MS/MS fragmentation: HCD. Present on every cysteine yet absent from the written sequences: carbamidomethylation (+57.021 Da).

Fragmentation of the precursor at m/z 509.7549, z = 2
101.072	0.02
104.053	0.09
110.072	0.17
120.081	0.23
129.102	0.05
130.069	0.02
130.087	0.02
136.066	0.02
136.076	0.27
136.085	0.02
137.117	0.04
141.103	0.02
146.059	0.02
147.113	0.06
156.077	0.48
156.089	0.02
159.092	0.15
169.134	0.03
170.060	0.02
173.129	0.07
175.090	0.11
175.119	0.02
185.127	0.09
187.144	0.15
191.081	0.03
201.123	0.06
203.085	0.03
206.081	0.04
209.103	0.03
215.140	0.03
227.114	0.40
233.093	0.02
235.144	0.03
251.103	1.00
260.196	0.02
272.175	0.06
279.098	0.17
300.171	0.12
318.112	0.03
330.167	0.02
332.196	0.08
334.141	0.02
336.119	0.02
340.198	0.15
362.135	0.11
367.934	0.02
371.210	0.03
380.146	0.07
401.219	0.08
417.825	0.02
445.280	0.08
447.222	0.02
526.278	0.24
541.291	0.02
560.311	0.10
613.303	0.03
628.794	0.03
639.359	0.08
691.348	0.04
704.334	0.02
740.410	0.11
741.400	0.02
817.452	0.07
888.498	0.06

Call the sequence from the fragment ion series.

Precursor at m/z 509.7549 and 2+, hence neutral mass 1017.495 Da.

From the C-terminus, the y series, with water plus one proton (19.018) as its origin:
y1 156.077: +137.059 = H
y2 227.114: +71.037 = A
y3 340.198: +113.084 = L/I
y4 526.278: +186.080 = W
y5 639.359: +113.081 = L/I
y6 740.410: +101.051 = T
Spacing between the final y ion and MH+: 278.09 = possibly D + Y, or F + M, or M + M(+15.99) (order not shown)

b ladder from the N-terminus, baseline proton = 1.007:
b2 279.098: +278.091 = possibly D + Y, or F + M, or M + M(+15.99) (order not shown)
b3 380.146: +101.048 = T

These singly charged ions give only part of the sequence: <278.091>TLWLAH. Any L could be I.

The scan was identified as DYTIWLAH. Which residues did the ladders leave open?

278.091 = DY (calculated 278.090)
The whole peptide comes to 1017.492 Da, against 1017.495 measured.

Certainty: very strong, 99%
Peak identities: 110.072: H immonium, 136.076: Y immonium, 156.077: y1, 159.092: W immonium, 185.127: internal LA, 187.144: internal TI-CO, 209.103: y2-H2O, 215.140: internal TI, 227.114: y2, 251.103: a2, 272.175: internal IW-CO, 279.098: b2, 300.171: internal IW, 340.198: y3, 362.135: b3-H2O, 371.210: internal WLA, 380.146: b3, 401.219: internal TIW, 526.278: y4, 639.359: y5, 740.410: y6